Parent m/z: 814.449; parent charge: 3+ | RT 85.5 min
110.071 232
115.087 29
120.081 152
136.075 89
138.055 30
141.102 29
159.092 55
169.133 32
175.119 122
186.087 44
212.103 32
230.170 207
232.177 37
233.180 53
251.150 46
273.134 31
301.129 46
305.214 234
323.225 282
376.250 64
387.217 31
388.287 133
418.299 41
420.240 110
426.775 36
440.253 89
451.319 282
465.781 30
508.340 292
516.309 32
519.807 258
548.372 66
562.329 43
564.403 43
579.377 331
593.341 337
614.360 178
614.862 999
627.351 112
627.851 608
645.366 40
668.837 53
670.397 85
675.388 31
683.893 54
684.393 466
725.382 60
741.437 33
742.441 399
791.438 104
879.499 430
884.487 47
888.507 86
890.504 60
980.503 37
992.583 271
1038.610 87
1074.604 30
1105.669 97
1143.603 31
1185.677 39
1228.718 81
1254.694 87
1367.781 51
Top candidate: (+304.21)-DK(+304.21)ADFC(+47.98)IIHYAGK(+304.21) [fairly high]
Monoisotopic mass: 2440.3242 Da
Matched intensity: 46%
Precursor neutral mass: 2440.325 Da
Residues the ladder does not order: A3-D4
Assignments:
- H immonium, 110.071
- F immonium, 120.081
- Y immonium, 136.075
- int(IH), 251.150
- int(HY-CO), 273.134
- int(HY), 301.129
- cleaved tag, 305.214
- b1, 420.240
- b2(2+), 426.775
- y5(2+), 440.253
- y1, 451.319
- y2, 508.340
- b4(2+), 519.807
- y3, 579.377
- b5(2+), 593.341
- b6(2+), 668.837
- b7(2+), 725.382
- y4, 742.441
- y5, 879.499
- y6, 992.583
- b4, 1038.610
- y7, 1105.669
- b5, 1185.677

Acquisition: The biological material was derived from Homo sapiens. Proteolysis: trypsin. Instrument and fragmentation method: Orbitrap Exploris 480, HCD.